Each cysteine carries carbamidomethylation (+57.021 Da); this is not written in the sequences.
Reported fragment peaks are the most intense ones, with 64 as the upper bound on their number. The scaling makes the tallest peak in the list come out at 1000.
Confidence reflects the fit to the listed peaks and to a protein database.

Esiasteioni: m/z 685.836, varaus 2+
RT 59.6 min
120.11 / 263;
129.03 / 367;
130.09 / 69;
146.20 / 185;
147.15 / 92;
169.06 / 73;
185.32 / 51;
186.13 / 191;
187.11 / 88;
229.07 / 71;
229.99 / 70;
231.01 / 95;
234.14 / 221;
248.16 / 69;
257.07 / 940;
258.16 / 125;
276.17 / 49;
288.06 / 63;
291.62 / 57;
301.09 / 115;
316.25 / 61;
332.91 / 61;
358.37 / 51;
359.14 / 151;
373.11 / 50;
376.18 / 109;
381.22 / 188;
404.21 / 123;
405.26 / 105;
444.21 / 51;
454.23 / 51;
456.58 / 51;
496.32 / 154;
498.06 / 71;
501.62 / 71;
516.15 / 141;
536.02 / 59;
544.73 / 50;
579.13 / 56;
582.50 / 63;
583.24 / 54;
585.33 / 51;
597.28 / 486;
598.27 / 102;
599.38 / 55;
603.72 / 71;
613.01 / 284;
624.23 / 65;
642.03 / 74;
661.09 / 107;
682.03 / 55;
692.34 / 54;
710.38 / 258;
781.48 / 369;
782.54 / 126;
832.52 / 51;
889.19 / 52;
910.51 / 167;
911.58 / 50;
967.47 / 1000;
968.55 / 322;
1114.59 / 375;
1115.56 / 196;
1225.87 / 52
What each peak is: y1 +K at 147.15; y2 +S at 234.14; y3 +F at 381.22; y4 +D at 496.32; y5 +T at 597.28; y6 +I at 710.38; y7 +A at 781.48; y8 +E at 910.51; y9 +G at 967.47; y10 +F at 1114.59; b2 +AG at 129.03; b3 +Q at 257.07; b4 +F at 404.21; y6-H2O at 692.34; y11-H2O²⁺ at 613.01; b5-NH3 at 444.21; a3 at 229.07; a4 at 376.18; immonium F at 120.11; y5 M+1 at 598.27; y7 M+1 at 782.54; y8 M+1 at 911.58; y9 M+1 at 968.55; y10 M+1 at 1115.56
Peptide call: AGQFGEAITDFSK
Chance of being right: 99%
Mods: none
Molecular formula: C61H91N15O21
Bonds covered: 11 of 12
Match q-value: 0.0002
Measured neutral mass: 1369.657 Da
Stretches of unproven order: A1-G2

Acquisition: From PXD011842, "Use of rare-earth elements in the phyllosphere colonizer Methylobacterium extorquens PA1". The sample was sourced from Methylorubrum extorquens PA1. Experimental condition: strain: PA1; material: bacterial cells. The enzyme used for digestion was trypsin. Acquired on Orbitrap Fusion with HCD. MS2 resolution: low (0.5 m/z tolerance).